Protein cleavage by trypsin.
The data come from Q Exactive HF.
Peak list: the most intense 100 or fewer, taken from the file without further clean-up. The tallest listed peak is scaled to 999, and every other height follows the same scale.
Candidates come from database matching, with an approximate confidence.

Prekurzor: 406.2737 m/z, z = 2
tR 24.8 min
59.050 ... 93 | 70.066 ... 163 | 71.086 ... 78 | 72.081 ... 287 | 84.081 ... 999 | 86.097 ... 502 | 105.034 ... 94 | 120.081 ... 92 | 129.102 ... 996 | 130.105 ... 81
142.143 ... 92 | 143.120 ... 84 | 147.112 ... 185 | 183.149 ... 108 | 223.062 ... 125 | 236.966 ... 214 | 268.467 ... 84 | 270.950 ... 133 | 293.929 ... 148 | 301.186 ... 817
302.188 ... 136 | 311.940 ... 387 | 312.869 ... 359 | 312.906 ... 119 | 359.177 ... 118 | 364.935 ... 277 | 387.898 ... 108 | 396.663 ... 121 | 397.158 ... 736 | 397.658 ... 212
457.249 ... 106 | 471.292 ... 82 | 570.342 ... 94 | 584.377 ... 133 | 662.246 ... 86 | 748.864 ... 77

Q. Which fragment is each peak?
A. 147.112 y1, 301.186 y3, 471.292 y5, 584.377 y6, 129.102 y1-18, 70.066 immonium P, 72.081 immonium V, 84.081 immonium K-17, 86.097 immonium L/I, 130.105 y1-18 isotope, 302.188 y3 isotope

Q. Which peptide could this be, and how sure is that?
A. KVIAVPGK
Confidence in the match: 99%
Also possible: none in contention

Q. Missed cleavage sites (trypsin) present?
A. The number of missed sites is 1: after K1.

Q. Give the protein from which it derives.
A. Leucine--tRNA ligase (leuS, A0ABM5M0D6), residues 790 to 797.

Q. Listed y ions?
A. y1, y3, y5 and y6.